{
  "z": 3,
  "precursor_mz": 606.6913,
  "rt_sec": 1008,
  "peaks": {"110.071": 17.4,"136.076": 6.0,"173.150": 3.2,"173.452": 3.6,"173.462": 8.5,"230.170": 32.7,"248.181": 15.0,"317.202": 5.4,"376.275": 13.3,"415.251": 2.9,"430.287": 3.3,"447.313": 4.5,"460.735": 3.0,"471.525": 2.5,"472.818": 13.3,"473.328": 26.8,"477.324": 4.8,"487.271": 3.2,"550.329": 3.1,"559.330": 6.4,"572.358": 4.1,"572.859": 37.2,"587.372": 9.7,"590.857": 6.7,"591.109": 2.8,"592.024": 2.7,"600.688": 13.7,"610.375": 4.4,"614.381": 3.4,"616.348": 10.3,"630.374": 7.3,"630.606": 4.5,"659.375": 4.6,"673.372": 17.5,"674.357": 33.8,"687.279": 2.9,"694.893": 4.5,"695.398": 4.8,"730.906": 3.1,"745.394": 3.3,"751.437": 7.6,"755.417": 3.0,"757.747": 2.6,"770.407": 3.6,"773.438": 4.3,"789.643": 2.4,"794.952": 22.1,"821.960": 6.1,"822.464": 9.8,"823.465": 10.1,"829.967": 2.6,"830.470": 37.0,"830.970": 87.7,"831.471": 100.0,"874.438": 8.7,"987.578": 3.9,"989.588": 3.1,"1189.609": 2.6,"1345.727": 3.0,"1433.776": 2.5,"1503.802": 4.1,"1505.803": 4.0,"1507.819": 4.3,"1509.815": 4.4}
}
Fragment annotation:
572.859 y6^2+
674.357 b4
230.170 whole tag
473.328 y2
673.372 b8^2+
600.688 precursor-18^3+
472.818 y4^2+
376.275 y1
616.348 b7^2+
587.372 y3
874.438 b6
751.437 y9^2+
630.374 y7^2+
559.330 b3
317.202 b1
695.398 y8^2+ iso1
694.893 y8^2+
430.287 b2
745.394 b5
1345.727 b8
Proposed peptide: [TMT6plex]-SLEDAEK[TMT6plex]NPK[TMT6plex] [99%]
Elemental formula: C71[13C]12H139N16[15N]3O25 | Calculated monoisotopic mass: 1817.0503 Da | Matched intensity: 38% | Backbone bonds with an ion: 9 of 9 | Source protein: Intraflagellar transport protein 46 homolog (IFT46, Q9NQC8) | Location: 168-177 | Taxon: Homo sapiens | Neutral mass: 1817.052 Da | Stretches of unproven order: none

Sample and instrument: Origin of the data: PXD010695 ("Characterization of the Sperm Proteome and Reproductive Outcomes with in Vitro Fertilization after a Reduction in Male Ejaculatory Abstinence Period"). Taxon: Homo sapiens. Experimental condition: material: sperm from semen; clinical group: normal. Enzymatic digestion was performed using trypsin. Spectra were acquired by HCD fragmentation; the instrument was Orbitrap Fusion.